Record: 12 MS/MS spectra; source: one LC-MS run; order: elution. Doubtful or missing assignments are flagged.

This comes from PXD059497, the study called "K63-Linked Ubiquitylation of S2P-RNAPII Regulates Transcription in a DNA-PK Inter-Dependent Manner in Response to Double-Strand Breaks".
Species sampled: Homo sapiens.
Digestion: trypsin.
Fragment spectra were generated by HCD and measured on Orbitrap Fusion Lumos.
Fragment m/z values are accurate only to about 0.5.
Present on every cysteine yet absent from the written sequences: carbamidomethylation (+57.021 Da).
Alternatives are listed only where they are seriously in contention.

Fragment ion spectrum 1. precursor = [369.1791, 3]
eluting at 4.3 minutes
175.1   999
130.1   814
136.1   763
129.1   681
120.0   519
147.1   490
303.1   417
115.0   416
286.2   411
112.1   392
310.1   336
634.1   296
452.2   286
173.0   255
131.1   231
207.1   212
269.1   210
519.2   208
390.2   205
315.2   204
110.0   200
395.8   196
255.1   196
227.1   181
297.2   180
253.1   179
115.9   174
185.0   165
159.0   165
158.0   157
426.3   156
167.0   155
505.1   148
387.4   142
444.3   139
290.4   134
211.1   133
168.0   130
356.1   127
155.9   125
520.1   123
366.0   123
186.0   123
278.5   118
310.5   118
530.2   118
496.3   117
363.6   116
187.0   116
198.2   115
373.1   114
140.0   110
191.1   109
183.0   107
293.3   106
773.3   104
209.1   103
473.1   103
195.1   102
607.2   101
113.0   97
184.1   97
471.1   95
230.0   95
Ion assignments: none
Match: no confident match

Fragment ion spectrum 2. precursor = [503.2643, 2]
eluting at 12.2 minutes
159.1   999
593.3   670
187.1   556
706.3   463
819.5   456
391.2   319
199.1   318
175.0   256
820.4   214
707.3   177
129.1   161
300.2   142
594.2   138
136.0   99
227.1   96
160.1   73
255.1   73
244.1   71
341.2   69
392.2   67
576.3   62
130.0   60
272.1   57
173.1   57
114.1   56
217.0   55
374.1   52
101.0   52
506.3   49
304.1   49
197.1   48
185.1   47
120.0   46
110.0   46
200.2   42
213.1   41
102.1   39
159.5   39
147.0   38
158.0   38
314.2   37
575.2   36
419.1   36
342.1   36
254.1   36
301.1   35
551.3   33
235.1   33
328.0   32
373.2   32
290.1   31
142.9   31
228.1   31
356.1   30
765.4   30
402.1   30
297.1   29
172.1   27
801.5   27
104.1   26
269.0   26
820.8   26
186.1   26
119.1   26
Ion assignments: none
Match: unassigned

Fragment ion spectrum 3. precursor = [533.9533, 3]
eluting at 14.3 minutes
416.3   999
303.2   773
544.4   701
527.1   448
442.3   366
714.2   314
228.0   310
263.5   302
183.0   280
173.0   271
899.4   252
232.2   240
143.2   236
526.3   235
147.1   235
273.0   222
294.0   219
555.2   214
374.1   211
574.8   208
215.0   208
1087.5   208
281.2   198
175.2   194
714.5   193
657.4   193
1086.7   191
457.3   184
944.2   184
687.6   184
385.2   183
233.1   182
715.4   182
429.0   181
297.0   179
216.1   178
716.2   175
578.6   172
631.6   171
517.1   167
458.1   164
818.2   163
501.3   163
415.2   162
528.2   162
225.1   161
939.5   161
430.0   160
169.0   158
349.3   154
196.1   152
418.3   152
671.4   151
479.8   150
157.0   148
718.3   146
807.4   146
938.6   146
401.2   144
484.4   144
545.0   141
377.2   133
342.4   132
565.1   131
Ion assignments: none
Match: no peptide assigned

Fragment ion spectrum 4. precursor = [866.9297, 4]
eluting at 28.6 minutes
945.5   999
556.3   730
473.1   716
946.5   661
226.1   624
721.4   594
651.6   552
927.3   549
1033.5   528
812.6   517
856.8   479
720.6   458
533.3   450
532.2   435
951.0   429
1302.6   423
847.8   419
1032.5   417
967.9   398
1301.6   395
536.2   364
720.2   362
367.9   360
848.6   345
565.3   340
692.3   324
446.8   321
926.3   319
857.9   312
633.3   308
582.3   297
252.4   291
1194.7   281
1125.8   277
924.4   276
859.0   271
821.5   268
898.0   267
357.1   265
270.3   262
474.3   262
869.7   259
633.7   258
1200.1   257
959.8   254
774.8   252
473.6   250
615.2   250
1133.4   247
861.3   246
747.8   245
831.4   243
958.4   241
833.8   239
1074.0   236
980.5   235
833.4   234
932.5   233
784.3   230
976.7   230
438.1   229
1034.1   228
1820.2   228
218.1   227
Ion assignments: none
Match: unknown

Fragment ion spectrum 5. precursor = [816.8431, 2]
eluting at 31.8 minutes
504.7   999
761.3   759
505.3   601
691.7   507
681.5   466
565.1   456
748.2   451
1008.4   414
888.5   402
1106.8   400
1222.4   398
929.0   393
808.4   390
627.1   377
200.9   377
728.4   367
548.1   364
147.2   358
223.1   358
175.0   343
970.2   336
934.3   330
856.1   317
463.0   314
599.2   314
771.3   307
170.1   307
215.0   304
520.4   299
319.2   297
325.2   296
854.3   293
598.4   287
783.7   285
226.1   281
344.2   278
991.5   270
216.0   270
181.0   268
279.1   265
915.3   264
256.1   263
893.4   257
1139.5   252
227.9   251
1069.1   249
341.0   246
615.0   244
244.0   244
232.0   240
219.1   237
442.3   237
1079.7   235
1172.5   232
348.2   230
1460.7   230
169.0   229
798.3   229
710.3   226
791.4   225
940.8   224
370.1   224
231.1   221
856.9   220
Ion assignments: none
Match: no reliable match

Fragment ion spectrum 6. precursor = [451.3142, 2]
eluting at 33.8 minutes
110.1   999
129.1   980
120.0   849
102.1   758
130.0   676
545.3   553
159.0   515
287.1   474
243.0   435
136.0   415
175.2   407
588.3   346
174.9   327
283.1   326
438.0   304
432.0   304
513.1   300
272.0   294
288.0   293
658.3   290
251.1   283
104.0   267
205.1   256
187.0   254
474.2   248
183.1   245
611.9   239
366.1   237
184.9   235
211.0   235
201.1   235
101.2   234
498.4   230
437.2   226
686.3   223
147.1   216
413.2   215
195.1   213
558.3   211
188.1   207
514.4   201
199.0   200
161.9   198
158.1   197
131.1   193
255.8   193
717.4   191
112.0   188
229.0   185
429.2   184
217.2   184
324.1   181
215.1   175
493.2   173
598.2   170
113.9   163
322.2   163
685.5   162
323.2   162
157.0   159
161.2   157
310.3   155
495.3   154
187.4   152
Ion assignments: none
Match: unassigned

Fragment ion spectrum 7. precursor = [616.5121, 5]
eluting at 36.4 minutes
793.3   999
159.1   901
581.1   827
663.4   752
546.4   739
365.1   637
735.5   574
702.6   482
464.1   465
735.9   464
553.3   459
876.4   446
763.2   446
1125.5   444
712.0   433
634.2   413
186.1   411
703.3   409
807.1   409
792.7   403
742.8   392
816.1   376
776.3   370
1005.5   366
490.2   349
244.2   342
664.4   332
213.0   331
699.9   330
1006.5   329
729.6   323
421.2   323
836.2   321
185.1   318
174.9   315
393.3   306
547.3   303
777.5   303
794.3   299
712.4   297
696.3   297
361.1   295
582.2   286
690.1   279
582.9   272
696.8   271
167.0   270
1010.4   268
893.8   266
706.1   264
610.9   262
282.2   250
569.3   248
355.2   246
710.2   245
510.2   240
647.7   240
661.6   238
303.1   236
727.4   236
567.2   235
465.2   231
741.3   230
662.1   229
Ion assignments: none
Match: no reliable match

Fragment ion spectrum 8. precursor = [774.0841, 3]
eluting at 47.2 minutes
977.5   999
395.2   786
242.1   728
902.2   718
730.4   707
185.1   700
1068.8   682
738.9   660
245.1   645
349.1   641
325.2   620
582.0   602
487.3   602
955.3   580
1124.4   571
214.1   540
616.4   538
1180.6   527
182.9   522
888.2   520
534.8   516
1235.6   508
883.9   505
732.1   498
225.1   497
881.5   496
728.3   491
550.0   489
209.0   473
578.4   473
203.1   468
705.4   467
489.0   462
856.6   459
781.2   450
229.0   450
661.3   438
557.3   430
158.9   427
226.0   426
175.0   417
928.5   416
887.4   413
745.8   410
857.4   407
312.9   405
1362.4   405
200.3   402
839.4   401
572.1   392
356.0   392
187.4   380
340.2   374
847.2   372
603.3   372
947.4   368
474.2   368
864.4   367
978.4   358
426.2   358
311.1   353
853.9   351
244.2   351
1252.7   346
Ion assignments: none
Match: unknown

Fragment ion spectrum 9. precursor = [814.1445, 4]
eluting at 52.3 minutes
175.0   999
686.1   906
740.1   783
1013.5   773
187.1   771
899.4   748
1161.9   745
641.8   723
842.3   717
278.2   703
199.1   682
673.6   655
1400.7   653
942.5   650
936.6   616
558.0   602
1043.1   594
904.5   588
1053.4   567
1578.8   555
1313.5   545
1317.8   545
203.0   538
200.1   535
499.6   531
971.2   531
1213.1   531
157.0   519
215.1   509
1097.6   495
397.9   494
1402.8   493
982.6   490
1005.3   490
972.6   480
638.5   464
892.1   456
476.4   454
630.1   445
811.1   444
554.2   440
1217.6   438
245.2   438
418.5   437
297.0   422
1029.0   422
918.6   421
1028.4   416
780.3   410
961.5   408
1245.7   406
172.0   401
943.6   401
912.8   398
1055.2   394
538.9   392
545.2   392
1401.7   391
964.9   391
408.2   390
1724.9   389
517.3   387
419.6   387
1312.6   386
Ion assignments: none
Match: none found

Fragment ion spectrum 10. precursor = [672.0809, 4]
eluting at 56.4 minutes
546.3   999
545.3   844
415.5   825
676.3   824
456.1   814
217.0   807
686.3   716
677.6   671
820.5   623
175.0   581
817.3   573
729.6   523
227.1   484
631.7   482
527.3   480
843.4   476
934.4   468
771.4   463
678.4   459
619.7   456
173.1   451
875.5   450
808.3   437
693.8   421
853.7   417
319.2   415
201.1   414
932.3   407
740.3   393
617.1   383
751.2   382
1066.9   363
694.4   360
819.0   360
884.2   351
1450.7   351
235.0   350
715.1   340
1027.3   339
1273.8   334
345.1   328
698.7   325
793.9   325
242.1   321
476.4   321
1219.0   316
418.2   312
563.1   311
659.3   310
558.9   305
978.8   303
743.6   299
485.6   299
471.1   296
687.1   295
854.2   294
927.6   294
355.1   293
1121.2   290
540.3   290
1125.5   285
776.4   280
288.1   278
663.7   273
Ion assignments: y1 +R = 175.0, y2 +L = 288.1, y4 +EE = 546.3, y10²⁺ = 676.3, y19³⁺ = 820.5, b13²⁺ or y13²⁺ = 854.2
Match: QVYMDLNNNIEK(gg)MITAFEELR - medium

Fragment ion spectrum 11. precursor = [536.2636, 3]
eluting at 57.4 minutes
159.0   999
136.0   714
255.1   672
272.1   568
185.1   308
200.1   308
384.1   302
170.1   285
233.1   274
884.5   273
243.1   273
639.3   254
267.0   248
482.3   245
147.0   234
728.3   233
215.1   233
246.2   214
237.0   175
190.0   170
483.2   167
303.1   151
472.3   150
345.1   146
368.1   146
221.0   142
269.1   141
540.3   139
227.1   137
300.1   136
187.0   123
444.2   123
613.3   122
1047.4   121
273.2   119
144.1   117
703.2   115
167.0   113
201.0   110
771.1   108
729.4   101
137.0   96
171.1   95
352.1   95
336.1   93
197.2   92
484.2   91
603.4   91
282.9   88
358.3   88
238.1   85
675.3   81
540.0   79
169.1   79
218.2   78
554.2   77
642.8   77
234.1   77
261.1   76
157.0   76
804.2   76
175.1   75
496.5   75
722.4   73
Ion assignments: y1 +K = 147.0, y2 +V = 246.2, y3 +V = 345.1, y4 +H = 482.3, y5 +M = 613.3, y6 +D = 728.3, y8 +GV = 884.5, y9 +Y = 1047.4, b2 +WL = 300.1, b9-H2O²⁺ = 554.2, a2 = 272.1, imm. Y = 136.0, imm. W = 159.0, y6 M+1 = 729.4
Match: WLEMYGVDMHVVK - high

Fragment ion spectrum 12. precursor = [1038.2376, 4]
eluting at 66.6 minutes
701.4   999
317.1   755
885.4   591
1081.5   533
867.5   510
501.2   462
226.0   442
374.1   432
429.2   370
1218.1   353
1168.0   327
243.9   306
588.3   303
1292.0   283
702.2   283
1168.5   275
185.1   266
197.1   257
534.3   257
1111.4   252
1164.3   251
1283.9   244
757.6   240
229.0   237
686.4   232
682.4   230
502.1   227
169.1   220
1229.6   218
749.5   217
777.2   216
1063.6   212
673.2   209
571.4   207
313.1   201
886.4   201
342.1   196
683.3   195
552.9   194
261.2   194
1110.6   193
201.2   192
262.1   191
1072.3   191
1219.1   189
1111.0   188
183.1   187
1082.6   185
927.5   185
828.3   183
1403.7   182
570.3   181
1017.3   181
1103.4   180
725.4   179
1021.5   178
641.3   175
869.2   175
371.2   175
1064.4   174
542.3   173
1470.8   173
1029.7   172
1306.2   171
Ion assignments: y4 = 317.1, y5 +G = 374.1, y6 +C = 534.3, y21²⁺ = 1110.6, y22²⁺ +D = 1168.0, b5 = 501.2, b6 +S = 588.3, b7 +I = 701.4, b9 +PS = 885.4, b11 +PV = 1081.5, b2-NH3 = 183.1, b3-H2O = 313.1, b4-NH3 = 371.2, b6-H2O = 570.3, b9-H2O = 867.5, b11-H2O = 1063.6, b7 M+1 = 702.2, b9 M+1 = 886.4, b11-H2O M+1 = 1064.4, b11 M+1 = 1082.6
Match: KAMGISIPSPVMENNFVDLTEDTEEPKKTDVAECGPGGS - fairly high